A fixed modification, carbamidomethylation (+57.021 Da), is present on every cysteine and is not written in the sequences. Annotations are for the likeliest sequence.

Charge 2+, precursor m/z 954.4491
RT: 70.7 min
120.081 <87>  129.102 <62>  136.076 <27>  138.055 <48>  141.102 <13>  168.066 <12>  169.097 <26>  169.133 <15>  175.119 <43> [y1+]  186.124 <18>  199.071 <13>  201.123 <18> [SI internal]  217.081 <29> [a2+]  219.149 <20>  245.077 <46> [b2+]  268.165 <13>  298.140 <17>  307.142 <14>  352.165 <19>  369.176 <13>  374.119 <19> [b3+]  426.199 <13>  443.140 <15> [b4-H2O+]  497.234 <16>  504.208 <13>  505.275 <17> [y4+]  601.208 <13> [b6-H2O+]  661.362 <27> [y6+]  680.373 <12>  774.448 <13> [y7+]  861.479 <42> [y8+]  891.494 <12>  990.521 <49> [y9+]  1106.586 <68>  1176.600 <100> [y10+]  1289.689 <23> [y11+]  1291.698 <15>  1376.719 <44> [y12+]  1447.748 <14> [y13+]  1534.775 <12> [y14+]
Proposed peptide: DEESASIWESLGVSKDR
Assignment confidence: 0.99
Chemical formula: C80H126N22O32
Error: -3.8 ppm
Explained intensity: 48%
Bond coverage: 12 of 16
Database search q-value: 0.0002
Observed mass: 1906.884 Da

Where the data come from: Taxon: Treponema denticola ATCC 35405. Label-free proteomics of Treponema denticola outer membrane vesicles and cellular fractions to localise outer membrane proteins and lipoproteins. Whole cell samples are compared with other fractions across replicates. Sample details: strain: ATCC 35405. Digest: trypsin. MS/MS acquired on Q Exactive.